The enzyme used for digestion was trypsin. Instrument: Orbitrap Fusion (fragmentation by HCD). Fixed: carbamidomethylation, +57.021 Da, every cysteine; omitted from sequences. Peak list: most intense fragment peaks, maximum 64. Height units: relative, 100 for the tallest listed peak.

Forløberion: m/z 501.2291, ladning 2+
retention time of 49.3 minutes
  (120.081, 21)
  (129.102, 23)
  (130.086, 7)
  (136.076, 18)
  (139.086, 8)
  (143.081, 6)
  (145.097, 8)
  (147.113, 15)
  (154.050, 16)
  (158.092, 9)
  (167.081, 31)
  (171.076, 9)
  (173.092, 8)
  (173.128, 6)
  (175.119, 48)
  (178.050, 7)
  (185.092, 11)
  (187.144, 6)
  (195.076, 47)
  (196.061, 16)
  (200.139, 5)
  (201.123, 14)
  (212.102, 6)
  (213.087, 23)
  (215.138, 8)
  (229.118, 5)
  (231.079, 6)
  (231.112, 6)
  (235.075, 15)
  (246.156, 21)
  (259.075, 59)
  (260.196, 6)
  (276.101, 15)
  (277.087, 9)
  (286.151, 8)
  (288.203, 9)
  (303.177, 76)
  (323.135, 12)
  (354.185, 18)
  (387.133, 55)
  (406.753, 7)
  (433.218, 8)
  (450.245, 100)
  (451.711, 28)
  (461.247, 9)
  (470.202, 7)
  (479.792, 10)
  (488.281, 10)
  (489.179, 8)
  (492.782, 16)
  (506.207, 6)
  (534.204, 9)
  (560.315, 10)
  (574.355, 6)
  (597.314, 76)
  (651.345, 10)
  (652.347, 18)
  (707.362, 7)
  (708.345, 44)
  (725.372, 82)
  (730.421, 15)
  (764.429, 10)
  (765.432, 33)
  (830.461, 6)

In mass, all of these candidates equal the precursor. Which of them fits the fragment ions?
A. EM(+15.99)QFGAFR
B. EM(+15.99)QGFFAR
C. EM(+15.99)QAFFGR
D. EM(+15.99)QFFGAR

D; EM(+15.99)QFFGAR. b and y ions with a match: 5 for A, 5 for B, 4 for C and 7 for D.

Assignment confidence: 0.99
Ion assignments: F immonium = 120.081 | y1-17 = 158.092 | y1 = 175.119 | b2-64 = 213.087 | y2 = 246.156 | b2-18 = 259.075 | M(+15.99)Q internal = 276.101 | b2 = 277.087 | y3-17 = 286.151 | y3 = 303.177 | b3-18 = 387.133 | y4-17 = 433.218 | y4 = 450.245 | b4-18 = 534.204 | y5 = 597.314 | y6-17 = 708.345 | y6 = 725.372